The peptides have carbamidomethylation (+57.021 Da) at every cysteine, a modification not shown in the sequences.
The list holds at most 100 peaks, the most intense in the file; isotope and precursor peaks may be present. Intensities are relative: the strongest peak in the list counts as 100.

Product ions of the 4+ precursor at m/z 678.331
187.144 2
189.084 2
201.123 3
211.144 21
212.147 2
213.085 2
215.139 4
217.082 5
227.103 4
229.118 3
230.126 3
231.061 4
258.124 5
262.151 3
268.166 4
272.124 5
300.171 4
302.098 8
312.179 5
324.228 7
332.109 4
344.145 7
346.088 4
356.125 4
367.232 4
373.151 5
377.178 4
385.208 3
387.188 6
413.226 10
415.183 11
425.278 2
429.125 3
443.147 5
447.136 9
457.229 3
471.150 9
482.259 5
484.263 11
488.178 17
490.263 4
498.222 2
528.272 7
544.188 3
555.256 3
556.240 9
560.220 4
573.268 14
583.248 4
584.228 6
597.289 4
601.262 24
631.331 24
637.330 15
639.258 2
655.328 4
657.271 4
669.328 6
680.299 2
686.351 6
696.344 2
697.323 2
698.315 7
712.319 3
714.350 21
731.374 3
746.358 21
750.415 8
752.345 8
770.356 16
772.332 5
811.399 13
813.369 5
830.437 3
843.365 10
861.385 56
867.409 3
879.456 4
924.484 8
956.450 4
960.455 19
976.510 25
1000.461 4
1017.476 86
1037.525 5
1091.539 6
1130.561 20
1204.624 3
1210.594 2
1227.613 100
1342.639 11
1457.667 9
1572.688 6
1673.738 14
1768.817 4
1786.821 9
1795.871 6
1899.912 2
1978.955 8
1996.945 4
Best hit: WADDIIPLLTDDDPLGVDDFATHR - high, 99%
Formula: C121H180N30O41; Bonds covered: 21 of 23; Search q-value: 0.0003; Protein: Formaldehyde dismutase (fdm1, A0ABY3YVS7); Taxon: Streptomyces rimosus
Ions assigned:
m/z 187.144: int. LT-CO
m/z 201.123: int. DI-CO
m/z 211.144: int. IP
m/z 212.147: int. IP 13C
m/z 213.085: int. DP
m/z 215.139: int. LT
m/z 217.082: int. TD
m/z 229.118: int. DI
m/z 230.126: a_2
m/z 231.061: int. DD
m/z 258.124: b_2
m/z 268.166: int. PLG
m/z 272.124: int. GVD
m/z 302.098: int. ADD
m/z 312.179: y_2
m/z 324.228: int. IIP
m/z 332.109: int. TDD
m/z 344.145: int. DDI
m/z 346.088: int. DDD
m/z 367.232: int. PLGV
m/z 373.151: b_3
m/z 385.208: int. LGVD
m/z 413.226: y_3
m/z 415.183: int. ADDI
m/z 425.278: int. PLLT
m/z 447.136: int. TDDD
m/z 457.229: int. DDII
m/z 482.259: int. PLGVD
m/z 484.263: y_4
m/z 488.178: b_4
m/z 573.268: a_5
m/z 583.248: b_5-H2O
m/z 597.289: int. PLGVDD
m/z 601.262: b_5
m/z 631.331: y_5
m/z 655.328: int. PLLTDD
m/z 686.351: a_6
m/z 714.350: b_6
m/z 746.358: y_6
m/z 811.399: b_7
m/z 861.385: y_7
m/z 924.484: b_8
m/z 960.455: y_8
m/z 1017.476: y_9
m/z 1130.561: y_10
m/z 1210.594: y_11-NH3
m/z 1227.613: y_11
m/z 1342.639: y_12
m/z 1457.667: y_13
m/z 1572.688: y_14
m/z 1673.738: y_15
m/z 1768.817: y_16-H2O
m/z 1786.821: y_16
m/z 1899.912: y_17
m/z 1978.955: y_18-H2O

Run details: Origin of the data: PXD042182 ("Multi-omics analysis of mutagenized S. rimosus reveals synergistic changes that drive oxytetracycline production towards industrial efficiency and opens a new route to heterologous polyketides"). Sampled organism(s): Streptomyces rimosus subsp. rimosus. Sample details: material: cells. Proteins were digested with trypsin. Tandem mass spectra were obtained on Q Exactive HF. Fragment m/z values are singly charged equivalents where a charge could be assigned, and as recorded otherwise.